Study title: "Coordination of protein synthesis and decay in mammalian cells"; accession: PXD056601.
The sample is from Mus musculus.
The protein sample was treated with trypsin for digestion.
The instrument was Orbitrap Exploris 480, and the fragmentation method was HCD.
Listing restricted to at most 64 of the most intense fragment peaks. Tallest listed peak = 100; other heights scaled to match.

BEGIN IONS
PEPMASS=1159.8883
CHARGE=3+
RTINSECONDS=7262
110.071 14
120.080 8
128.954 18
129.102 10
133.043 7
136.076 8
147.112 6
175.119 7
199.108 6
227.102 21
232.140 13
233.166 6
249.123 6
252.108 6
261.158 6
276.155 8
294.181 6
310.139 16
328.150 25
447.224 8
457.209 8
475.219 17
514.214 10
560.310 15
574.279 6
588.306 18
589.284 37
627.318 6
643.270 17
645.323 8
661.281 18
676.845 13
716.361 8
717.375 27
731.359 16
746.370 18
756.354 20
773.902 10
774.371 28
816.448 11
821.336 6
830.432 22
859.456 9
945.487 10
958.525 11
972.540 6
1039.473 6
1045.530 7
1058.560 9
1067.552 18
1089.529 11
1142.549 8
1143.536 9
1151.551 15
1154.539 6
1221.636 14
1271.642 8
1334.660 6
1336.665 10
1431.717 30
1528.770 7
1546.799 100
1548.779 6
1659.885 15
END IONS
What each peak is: y1 at 147.112 | y5 at 574.279 | y6 at 645.323 | y7 at 746.370 | y8 at 859.456 | y9 at 972.540 | y13 at 1334.660 | y14 at 1431.717 | y14(2+) at 716.361 | b2 at 261.158 | b13(2+) at 756.354 | y1-H2O at 129.102 | y6-H2O at 627.318 | y20-H2O(2+) at 1089.529 | b10-H2O at 1151.551 | a2 at 233.166 | imm. H at 110.071 | imm. F at 120.080 | imm. C(cam) at 133.043 | imm. Y at 136.076
Top candidate: IFTSLEPEHDLNDVC[+57.0215]LYPSSGMLLTANESPK (90%)
Modified residues: carbamidomethylation on C15 | Formula: C152H237N37O52S2 | Bond coverage: 10 of 30 | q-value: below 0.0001 | Protein match: Nucleolar protein 10 (Nol10, Q5RJG1) | Location: 305-335 | Taxon: Mus musculus | Residues whose order the peaks leave open: I1-F2, T3-D13, V14-Y17, S19-M22, N27-P30